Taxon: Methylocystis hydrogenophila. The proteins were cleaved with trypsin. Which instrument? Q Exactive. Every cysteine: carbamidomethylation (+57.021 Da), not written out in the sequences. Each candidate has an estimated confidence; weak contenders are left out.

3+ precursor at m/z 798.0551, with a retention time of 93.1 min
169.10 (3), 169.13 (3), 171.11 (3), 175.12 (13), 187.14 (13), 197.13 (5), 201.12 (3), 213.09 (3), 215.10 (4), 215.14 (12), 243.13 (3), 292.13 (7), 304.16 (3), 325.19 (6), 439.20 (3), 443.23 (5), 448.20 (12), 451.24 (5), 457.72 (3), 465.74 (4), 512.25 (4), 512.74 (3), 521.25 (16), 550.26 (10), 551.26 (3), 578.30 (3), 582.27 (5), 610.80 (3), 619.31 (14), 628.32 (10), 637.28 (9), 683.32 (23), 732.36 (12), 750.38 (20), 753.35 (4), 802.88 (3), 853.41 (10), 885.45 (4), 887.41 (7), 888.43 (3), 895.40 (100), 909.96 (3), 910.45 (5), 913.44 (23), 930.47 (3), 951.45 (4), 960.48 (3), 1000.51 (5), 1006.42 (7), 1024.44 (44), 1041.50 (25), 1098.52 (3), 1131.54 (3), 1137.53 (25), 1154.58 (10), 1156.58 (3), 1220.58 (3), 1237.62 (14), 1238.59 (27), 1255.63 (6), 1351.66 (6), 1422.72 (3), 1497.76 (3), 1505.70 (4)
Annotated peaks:
y1: 175.12
int LT-CO: 187.14
int LT-H2O: 197.13
int SL: 201.12
int PD: 213.09
int LT: 215.14
int IE: 243.13
int YQ: 292.13
y2: 304.16
y7-H2O++: 439.20
y7++: 448.20
b9-H2O++: 512.25
b9-NH3++: 512.74
b9++: 521.25
b5: 550.26
y4: 582.27
b11-H2O++: 619.31
b11++: 628.32
y5: 683.32
b7-H2O: 732.36
b7: 750.38
a8: 885.45
y7: 895.40
b8: 913.44
y8-H2O: 1006.42
y8: 1024.44
b9: 1041.50
y9: 1137.53
b10: 1154.58
b11-H2O: 1237.62
y10: 1238.59
b11: 1255.63
y11: 1351.66
b13: 1497.76
Sequences that fit:
#1 SPEHVSLYQLTIEPDTMFER | 99%
Chemical formula: C106H162N26O35S | Calculated mass: 2391.1417 Da | Precursor mass error: +0.8 ppm | Bond coverage: 12 of 19 | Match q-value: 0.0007 | Precursor neutral mass: 2391.143 Da